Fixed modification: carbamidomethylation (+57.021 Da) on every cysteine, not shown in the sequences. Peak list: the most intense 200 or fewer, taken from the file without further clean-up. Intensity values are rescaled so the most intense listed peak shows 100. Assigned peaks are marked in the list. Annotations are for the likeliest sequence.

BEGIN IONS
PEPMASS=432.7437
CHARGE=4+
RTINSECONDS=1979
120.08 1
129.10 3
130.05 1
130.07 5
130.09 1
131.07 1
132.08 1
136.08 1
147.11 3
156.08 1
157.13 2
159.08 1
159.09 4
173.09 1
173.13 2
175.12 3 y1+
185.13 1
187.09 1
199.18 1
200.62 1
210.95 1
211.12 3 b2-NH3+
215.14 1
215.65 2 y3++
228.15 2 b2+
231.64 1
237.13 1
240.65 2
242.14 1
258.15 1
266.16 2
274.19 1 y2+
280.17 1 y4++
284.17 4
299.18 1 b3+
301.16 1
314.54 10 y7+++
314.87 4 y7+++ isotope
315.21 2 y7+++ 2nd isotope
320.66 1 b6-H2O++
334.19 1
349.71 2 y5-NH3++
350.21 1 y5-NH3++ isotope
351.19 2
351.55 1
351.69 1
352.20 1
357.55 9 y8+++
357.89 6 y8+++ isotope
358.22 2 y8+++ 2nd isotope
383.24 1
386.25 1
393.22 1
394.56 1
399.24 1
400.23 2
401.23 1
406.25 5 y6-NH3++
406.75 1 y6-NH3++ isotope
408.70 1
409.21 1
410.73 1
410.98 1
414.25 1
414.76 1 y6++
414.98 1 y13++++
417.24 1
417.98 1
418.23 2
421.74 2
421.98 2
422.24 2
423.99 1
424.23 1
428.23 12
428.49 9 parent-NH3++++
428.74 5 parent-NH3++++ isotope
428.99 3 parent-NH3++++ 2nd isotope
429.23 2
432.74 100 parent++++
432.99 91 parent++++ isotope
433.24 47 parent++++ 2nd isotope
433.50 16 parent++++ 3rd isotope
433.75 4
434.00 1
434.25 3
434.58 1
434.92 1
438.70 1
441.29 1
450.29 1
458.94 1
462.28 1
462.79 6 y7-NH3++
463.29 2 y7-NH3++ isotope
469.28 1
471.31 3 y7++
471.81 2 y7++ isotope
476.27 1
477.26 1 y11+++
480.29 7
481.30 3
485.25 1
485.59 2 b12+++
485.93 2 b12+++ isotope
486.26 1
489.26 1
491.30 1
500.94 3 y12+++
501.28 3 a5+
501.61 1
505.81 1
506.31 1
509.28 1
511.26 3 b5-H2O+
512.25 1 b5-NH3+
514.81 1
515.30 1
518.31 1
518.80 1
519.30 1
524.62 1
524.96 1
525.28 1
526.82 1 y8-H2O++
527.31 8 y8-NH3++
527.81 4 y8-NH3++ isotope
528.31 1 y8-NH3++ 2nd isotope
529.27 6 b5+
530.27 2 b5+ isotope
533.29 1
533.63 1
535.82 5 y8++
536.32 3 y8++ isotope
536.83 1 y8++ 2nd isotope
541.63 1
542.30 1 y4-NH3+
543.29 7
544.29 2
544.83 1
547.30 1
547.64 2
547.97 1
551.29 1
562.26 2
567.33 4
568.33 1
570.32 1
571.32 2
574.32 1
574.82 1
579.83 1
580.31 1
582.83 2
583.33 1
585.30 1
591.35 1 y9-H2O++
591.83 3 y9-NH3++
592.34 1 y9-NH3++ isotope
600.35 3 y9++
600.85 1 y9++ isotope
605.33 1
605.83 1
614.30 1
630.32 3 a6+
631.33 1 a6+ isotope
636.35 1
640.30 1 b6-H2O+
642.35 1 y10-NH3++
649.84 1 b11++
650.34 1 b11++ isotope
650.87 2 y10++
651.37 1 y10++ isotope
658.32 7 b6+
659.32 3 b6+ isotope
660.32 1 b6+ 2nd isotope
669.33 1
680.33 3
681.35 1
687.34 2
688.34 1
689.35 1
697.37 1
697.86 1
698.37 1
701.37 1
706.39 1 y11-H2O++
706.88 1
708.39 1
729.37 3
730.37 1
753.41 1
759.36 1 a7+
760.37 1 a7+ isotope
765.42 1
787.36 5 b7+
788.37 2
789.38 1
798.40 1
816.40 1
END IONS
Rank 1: ARAETEELIRERVR (firm)
Molecular formula: C71H126N26O24 | Mass error: +1.1 ppm | Cleavages seen: 12 of 13 | Species: Homo sapiens | Observed mass: 1726.946 Da

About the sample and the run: The specimen is from Homo sapiens. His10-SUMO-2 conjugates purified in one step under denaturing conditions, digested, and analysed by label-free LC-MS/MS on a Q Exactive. The sample: strain: U2OS; treatment: hydroxyurea; time: 2 h; extract: His10-SUMO-2 conjugate purification (denaturing). The protease here was trypsin. Spectra were acquired by HCD fragmentation.